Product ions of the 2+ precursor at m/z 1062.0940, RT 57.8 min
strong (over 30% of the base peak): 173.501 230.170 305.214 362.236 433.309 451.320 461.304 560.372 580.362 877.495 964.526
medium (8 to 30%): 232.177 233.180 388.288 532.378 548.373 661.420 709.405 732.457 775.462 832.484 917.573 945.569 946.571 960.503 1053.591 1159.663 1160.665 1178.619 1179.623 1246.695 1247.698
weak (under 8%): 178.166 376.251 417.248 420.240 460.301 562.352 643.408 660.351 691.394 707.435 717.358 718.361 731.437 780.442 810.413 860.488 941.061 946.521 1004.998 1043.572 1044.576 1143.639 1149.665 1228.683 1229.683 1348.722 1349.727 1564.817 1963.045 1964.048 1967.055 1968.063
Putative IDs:
- (+304.21)-GVVTNGLDVSPAEEK(+304.21) [99%]
Modifications: a TMTpro tag on the N-terminus and a TMTpro tag on K15 | Elemental formula: C80[13C]14H157N19[15N]4O31 | Theoretical neutral mass: 2122.1767 Da | Precursor mass error: -1.5 ppm | Intensity explained: 75% | Bond coverage: 13 of 14 | Protein's organism: Rattus norvegicus | Measured neutral mass: 2122.173 Da
Fragment matches:
tag ion 305.214
b1 362.236
a2 433.309
y1 451.320
b2 461.304
a3 532.378
b3 560.372
y2-H2O 562.352
y2 580.362
b4-H2O 643.408
b4 661.420
y3-H2O 691.394
y3 709.405
b5 775.462
y4 780.442
b6 832.484
y5 877.495
a7 917.573
b7 945.569
y6-H2O 946.521
b7 13C 946.571
y6 964.526
b8-NH3 1043.572
b8-NH3 13C 1044.576
p-NH3++ 1053.591
b9 1159.663
b9 13C 1160.665
y8 1178.619
y8 13C 1179.623
b10-H2O 1228.683
b10-H2O 13C 1229.683
b10 1246.695
y10 1348.722
y10 13C 1349.727

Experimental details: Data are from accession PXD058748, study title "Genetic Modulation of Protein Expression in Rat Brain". Organism(s): Rattus norvegicus. The sample: material: whole brain. Cleaved with trypsin. Data were collected with HCD fragmentation on Orbitrap Fusion.